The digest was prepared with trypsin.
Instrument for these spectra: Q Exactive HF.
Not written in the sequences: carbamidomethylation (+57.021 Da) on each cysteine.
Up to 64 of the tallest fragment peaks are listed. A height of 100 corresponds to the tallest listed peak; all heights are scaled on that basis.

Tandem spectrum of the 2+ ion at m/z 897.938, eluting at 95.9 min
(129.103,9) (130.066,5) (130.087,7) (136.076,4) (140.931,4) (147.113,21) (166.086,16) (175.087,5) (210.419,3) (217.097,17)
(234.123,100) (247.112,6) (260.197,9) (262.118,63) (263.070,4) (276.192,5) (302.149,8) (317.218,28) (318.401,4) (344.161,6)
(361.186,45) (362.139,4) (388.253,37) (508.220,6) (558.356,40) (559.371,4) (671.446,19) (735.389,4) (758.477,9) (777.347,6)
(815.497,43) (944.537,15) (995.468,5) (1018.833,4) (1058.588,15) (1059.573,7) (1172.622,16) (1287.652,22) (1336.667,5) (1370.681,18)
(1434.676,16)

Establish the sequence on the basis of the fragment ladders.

Precursor m/z 897.938 at 2+ works out to 1793.861 Da neutral mass.

y series (read from the C-terminus; start 19.018, water plus a proton):
y1 147.113: +128.095 = K
y2 260.197: +113.084 = L/I
y3 317.218: +57.021 = G
y4 388.253: +71.035 = A
y6 558.356: +170.103 = maybe A + V, or G + L/I; order not shown
y7 671.446: +113.090 = L/I
y8 758.477: +87.031 = S
y9 815.497: +57.020 = G
y10 944.537: +129.040 = E
y11 1058.588: +114.051 = N
y12 1172.622: +114.034 = N
y13 1287.652: +115.030 = D
y14 1434.676: +147.024 = M(+15.99)
Between the last y ion and the whole peptide (MH+): 360.19 = residues not identified by this step

The b-ion series, read from the N-terminus, with a start of 1.007 (one proton):
b2 262.118: +261.111 = maybe F + N; order not shown
b3 361.186: +99.068 = V
b4 508.220: +147.034 = M(+15.99)

Partial sequence: [261.111]VM(ox)DNNEGSL[170.103]AGLK. L = Leu or Ile.

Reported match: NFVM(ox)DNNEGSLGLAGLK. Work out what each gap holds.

- NF: calculated 261.111, observed 261.111
- GL: calculated 170.106, observed 170.103
Peptide mass: 1793.862 Da (calculated).

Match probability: 0.99
Interpreted peaks:
ion	m/z
y1-H2O	129.10
y1-NH3	130.09
y1	147.11
a2	234.12
internal VM(ox)	247.11
y2	260.20
b2	262.12
internal M(ox)D	263.07
y3	317.22
b3-NH3	344.16
b3	361.19
internal VM(ox)D	362.14
y4	388.25
b4	508.22
y6	558.36
y7	671.45
y8	758.48
y9	815.50
y10	944.54
y11	1058.59
y12	1172.62
y13	1287.65
y14-CH4SO	1370.68
y14	1434.68